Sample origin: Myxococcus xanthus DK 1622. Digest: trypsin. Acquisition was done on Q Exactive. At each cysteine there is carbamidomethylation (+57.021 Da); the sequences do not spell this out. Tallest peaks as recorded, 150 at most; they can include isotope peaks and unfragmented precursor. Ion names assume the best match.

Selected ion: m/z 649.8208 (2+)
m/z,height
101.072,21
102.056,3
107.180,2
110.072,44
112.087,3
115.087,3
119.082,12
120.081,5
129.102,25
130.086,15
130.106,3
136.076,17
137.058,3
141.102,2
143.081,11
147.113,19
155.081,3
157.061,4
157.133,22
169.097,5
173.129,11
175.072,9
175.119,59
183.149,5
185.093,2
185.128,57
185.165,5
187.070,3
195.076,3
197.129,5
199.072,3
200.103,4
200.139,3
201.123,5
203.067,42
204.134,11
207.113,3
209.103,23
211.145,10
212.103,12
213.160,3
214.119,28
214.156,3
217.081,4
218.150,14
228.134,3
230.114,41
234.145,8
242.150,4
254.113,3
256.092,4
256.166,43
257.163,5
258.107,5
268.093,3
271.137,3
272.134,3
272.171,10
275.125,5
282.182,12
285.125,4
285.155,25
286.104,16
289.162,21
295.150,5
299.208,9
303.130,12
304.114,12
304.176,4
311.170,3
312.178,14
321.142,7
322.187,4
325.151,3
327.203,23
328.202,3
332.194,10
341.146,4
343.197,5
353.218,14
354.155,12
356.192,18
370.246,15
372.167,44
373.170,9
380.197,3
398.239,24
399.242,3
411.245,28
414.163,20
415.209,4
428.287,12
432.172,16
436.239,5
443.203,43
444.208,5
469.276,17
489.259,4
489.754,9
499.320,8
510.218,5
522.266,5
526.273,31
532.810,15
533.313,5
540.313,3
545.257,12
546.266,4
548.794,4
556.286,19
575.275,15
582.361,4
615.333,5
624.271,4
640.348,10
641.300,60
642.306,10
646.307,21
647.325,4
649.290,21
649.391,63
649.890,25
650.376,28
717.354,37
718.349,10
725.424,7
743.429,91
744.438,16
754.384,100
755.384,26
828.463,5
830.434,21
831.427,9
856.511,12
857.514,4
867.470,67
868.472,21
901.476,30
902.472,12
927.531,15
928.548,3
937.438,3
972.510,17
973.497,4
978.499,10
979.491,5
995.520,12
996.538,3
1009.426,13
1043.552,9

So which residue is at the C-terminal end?
It is arginine (R).

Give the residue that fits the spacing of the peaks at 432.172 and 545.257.
Between the peaks lies a gap of 113.085, matching leucine or isoleucine (L/I), for which the residue mass is 113.084.

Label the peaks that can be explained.
y1 175.119; y2 312.178; y3 411.245; y4 526.273; y5 641.300; y6 754.384; y7 867.470; y8 995.520; y9²⁺ 548.794; b2 203.067; b3 304.114; b4 432.172; b5 545.257; y2-NH3 295.150; y5-NH3 624.271; y8-NH3 978.499; y8-H2O²⁺ 489.259; y8-NH3²⁺ 489.754; b3-H2O 286.104; b4-H2O 414.163; a2 175.072; int. TQL 343.197; immonium Q 101.072; immonium H 110.072; immonium R-NH3 112.087; y5 isotope 642.306; y6 isotope 755.384; y7 isotope 868.472

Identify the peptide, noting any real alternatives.
SDTQLLDDVHR (secure)
Further peaks fit a co-eluting peptide: LAAAAALAANEQGK (2+), giving y1 147.113; b2 185.128; y2 204.134; b3 256.166; b4 327.203; y3 332.194; b5 398.239; b6 469.276; y5 575.275; b7 582.361; y7 717.354; y8 830.434; y9 901.476; y10 972.510; y11 1043.552